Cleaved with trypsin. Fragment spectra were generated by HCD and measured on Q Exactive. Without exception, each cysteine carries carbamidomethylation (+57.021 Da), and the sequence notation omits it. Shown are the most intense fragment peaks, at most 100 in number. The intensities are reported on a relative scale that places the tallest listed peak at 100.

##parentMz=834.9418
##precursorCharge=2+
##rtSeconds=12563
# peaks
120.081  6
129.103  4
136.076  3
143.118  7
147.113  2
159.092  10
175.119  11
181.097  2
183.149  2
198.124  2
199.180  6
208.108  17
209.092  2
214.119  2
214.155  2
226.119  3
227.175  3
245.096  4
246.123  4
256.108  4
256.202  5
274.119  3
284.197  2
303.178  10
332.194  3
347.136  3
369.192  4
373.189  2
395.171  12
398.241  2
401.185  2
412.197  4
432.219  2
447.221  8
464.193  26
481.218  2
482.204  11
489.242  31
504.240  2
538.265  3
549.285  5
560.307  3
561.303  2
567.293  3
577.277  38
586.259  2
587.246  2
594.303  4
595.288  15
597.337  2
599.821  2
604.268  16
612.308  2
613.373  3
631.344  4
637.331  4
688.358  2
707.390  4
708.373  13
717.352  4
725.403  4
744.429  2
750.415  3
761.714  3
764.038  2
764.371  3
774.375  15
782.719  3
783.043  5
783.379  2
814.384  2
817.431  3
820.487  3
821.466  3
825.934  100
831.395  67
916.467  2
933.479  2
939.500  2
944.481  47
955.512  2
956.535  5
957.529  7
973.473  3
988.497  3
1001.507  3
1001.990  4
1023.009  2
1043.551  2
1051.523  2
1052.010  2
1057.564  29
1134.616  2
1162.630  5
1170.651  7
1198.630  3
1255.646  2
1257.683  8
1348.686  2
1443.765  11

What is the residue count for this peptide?
Residues: 15.

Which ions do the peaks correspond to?
y1 +R 175.119
y2 +Q 303.178
y3 +E 432.219
y4 +G 489.242
y5 +N(deam) 604.268
y6 +L 717.352
y7 +G 774.375
y8 +G 831.395
y9 +L 944.481
y10 +L 1057.564
y11 +L 1170.651
y12 +S 1257.683
y13 +W 1443.765
b2 +QP 226.119
b3 +W 412.197
b5 +SL 612.308
b6 +L 725.403
y5-H2O 586.259
y5-NH3 587.246
b2-H2O 208.108
b2-NH3 209.092
b3-NH3 395.171
b4-H2O 481.218
b4-NH3 482.204
b5-H2O 594.303
b5-NH3 595.288
b6-H2O 707.390
b6-NH3 708.373
b11-H2O 1162.630
b13-H2O 1348.686
a2 198.124
prec-H2O 2+ 825.934
int LL-CO 199.180
int LL 227.175
int WS-CO 246.123
int WS-H2O 256.108
int WS 274.119
int LLG 284.197
int PWSLL 597.337
W immonium 159.092

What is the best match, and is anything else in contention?
QPWSLLLGGLN(deam)GEQR
Confidence: 99%

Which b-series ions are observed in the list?
b2, b3, b5 and b6.

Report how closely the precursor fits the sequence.
The theoretical m/z is 834.9388, which gives an error of +3.5 ppm.

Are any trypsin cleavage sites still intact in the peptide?
It has none.